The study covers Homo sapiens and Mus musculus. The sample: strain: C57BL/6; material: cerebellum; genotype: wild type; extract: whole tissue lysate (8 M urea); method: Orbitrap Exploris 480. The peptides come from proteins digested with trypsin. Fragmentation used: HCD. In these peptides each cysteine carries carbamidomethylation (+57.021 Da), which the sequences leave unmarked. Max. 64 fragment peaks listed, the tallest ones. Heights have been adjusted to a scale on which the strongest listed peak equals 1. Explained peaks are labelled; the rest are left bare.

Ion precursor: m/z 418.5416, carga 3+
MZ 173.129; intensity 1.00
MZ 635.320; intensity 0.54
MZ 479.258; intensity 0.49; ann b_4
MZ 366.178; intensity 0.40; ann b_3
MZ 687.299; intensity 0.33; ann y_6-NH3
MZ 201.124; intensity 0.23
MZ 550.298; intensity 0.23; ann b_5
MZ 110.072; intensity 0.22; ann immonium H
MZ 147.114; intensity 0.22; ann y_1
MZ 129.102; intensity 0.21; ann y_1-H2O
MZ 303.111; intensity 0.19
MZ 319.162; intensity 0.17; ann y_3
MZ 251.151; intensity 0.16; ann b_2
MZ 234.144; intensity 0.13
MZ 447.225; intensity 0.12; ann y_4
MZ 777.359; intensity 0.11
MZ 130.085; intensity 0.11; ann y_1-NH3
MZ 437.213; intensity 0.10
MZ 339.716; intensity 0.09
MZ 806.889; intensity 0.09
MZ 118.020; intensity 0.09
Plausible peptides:
- HLDIAQEQGDK	0.99
Modified residues: none | Error: -1.4 ppm | Explained intensity: 51% | Bond coverage: 7 of 10 | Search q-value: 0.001 | Species: Mus musculus | Residues whose order the peaks leave open: H1-L2, Q6-E7, G9-D10